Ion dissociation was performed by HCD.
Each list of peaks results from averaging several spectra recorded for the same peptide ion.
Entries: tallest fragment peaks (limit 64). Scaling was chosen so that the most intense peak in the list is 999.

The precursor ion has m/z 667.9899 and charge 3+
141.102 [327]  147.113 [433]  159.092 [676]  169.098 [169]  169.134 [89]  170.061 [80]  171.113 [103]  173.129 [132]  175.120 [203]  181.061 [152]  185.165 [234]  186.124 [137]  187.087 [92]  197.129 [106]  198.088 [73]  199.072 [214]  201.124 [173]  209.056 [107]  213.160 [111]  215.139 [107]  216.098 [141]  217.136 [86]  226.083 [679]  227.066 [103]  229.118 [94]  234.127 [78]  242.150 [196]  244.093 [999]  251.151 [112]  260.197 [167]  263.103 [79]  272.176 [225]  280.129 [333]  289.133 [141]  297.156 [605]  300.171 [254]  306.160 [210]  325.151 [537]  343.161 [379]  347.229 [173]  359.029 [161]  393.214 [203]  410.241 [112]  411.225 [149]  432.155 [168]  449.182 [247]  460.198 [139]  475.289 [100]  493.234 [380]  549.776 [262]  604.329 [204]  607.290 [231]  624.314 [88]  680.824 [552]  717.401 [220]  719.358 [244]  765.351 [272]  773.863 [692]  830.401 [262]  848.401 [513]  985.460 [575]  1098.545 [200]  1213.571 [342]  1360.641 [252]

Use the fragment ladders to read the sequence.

Precursor (3+) at m/z 667.9899: neutral mass 2000.948 Da.

y ions: C-terminus first, starting mass water plus a proton (19.018):
y1 147.113: +128.095 = K
y2 260.197: +113.084 = L/I
y3 347.229: +87.032 = S
y4 475.289: +128.060 = Q
y5 604.329: +129.040 = E
y6 719.358: +115.029 = D
y7 848.401: +129.043 = E
y8 985.460: +137.059 = H
y9 1098.545: +113.085 = L/I
y10 1213.571: +115.026 = D
y11 1360.641: +147.070 = F
What is left from the last y ion to MH+: 641.31 = a gap that this step does not resolve

b ions read from the N-terminal end; the starting point is a proton (1.007):
b2 244.093: +243.086 = tentatively D + Q, or E + N, or G + W, order unknown
b3 343.161: +99.068 = V

b 343.161 plus y 1360.641 differs from the neutral mass plus two protons by 299.16 = tentatively L/I + W, order unknown

So far the sequence reads (243.086 Da)V(299.16 Da)FDLHEDEQSLK, with masses in place of the unread parts. Read L as L or I.

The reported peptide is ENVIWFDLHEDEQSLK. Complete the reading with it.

243.086: EN, 243.086 by calculation
299.16: IW, 299.163 by calculation
Its calculated mass is 2000.948 Da, and the precursor gives 2000.948.

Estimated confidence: near certain
Annotation:
mz,ion
147.113,y1
260.197,y2
347.229,y3
475.289,y4
604.329,y5
719.358,y6
848.401,y7
985.460,y8
493.234,y8++
1098.545,y9
549.776,y9++
1213.571,y10
607.290,y10++
1360.641,y11
680.824,y11++
773.863,y12++
830.401,y13++
244.093,b2
343.161,b3
765.351,y12-NH3++
226.083,b2-H2O
227.066,b2-NH3
325.151,b3-H2O
624.314,b5-H2O
216.098,a2
173.129,int. SL-CO
185.165,int. VI-CO
201.124,int. SL
213.160,int. VI
229.118,int. DL
251.151,int. LH
263.103,int. FD
272.176,int. IW-CO
300.171,int. IW
449.182,int. WFD
159.092,imm. W